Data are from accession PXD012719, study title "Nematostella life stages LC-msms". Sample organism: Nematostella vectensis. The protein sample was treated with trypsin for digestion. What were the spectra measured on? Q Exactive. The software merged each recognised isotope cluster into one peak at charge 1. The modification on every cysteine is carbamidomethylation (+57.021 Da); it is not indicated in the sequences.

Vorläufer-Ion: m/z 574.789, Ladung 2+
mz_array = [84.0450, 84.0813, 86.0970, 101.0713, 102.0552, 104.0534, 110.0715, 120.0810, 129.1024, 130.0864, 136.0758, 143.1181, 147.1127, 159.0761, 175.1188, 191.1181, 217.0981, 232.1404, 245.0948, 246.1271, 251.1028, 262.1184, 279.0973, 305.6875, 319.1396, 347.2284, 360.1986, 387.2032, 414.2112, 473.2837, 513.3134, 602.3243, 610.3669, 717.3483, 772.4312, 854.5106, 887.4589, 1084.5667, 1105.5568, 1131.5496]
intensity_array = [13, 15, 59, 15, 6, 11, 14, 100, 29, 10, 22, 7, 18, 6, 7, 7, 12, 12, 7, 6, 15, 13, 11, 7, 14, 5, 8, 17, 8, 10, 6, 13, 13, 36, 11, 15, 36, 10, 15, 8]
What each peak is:
84.05	imm. E-H2O
86.10	imm. L/I
101.07	imm. Q
102.06	imm. E
120.08	imm. F
175.12	y1
232.14	y2
245.09	b2-NH3
262.12	b2
319.14	b3
360.20	y3
414.21	b4-H2O
473.28	y4
602.32	y5
717.35	y6
887.46	y8
First choice: FNGLDELQGR
Conf.: near certain, 99%
Molecular formula: C49H77N15O17
Share of listed intensity explained: 55%
Cleavages seen: 8 of 9
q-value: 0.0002
Residues whose order the peaks leave open: F1-N2